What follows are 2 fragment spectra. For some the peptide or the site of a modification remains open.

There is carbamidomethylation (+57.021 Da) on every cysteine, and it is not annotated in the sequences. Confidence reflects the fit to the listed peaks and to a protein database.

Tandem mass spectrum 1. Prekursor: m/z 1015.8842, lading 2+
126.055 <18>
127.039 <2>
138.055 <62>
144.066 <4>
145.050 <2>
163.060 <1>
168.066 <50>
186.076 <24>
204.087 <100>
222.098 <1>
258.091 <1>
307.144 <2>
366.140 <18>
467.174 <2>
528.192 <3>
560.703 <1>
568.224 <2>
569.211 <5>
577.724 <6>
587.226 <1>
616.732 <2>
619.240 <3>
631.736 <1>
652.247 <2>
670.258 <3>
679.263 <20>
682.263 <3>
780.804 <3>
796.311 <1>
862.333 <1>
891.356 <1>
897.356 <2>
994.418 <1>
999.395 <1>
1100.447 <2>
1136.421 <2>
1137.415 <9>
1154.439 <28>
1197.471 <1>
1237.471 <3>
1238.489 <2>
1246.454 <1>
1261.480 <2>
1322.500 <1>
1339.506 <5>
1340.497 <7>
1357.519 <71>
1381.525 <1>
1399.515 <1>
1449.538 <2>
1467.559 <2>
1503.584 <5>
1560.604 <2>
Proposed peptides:
1. CPTNNTCCK and an N-glycan of composition HexNAc2Hex2Fuc1 (+876.322 Da), position not fixed by the fragments	90%
Labelled peaks:
204.087 → HexNAc oxonium
1357.519 → Y1
138.055 → HexNAc fragment oxonium
168.066 → HexNAc-2H2O oxonium
1154.439 → Y0
186.076 → HexNAc-H2O oxonium
679.263 → Y1 2+
366.140 → HexHexNAc oxonium
577.724 → Y0 2+
1503.584 → Y1+Fuc
144.066 → HexNAc fragment oxonium
780.804 → Y2 2+
670.258 → b6-H2O
682.263 → y5
528.192 → Hex2HexNAc oxonium
467.174 → y3
568.224 → y4
307.144 → y2
1560.604 → Y2
897.356 → y7
587.226 → b5
796.311 → y6
258.091 → b2
994.418 → y8

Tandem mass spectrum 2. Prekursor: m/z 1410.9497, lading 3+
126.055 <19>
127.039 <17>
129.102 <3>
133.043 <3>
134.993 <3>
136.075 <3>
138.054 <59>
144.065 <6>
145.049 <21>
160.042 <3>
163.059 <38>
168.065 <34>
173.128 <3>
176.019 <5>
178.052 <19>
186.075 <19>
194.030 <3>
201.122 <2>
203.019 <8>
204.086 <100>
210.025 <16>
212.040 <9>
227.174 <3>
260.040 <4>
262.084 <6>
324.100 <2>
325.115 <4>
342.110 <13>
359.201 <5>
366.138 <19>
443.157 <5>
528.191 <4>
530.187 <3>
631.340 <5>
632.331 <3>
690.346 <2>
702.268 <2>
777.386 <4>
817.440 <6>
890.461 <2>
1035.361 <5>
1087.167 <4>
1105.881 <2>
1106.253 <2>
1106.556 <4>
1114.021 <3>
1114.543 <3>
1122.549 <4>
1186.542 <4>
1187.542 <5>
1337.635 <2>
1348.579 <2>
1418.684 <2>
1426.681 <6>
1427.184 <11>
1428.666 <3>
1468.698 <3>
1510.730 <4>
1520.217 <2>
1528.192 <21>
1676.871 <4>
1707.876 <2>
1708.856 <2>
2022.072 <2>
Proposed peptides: no confident match

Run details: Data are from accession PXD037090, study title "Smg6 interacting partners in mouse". The sample under study is from Mus musculus. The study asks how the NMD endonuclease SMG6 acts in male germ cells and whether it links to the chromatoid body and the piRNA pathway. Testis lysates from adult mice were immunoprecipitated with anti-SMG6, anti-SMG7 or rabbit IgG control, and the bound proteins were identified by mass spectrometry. Proteolytic enzyme: trypsin. The instrument was LTQ Orbitrap Elite, and the fragmentation method was HCD.